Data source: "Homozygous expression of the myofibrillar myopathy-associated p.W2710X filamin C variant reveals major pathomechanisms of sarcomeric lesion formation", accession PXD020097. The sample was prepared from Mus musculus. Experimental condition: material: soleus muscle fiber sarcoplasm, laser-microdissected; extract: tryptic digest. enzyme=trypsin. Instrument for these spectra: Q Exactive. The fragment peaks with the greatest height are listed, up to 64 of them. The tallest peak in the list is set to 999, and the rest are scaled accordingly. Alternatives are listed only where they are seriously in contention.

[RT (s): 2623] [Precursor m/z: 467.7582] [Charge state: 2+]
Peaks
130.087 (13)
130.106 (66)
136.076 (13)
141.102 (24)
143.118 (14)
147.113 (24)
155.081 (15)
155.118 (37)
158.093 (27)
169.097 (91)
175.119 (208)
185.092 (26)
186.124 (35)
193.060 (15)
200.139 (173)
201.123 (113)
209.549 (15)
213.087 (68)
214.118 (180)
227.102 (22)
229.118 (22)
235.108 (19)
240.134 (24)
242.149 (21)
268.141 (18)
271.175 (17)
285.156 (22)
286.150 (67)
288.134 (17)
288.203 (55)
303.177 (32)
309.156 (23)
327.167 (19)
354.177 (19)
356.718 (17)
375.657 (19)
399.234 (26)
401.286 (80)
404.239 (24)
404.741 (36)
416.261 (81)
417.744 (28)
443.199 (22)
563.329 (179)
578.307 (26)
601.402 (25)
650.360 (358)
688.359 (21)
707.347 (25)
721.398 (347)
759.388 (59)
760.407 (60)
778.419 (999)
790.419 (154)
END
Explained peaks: y1+ at 175.119, y2+ at 303.177, y3+ at 416.261, y4+ at 563.329, y5+ at 650.360, y6+ at 721.398, y7+ at 778.419, b2+ at 214.118, b3+ at 285.156, y1-NH3+ at 158.093, y2-NH3+ at 286.150, y3-NH3+ at 399.234, b4-H2O+ at 354.177, a2+ at 186.124, internal-SF at 235.108, internal-LQ at 242.149
Possible sequences:
#1 (cam)-VGASFLQR	0.85
Modifications: carbamidomethylation on the N-terminus; Theoretical neutral mass: 933.5032 Da; Error: -1.5 ppm; Backbone bonds with an ion: 7 of 7; Protein match: Aspartate aminotransferase, mitochondrial (Got2, P05202); Location: 140-147; Taxon: Mus musculus; Observed mass: 933.502 Da; Stretches of unproven order: none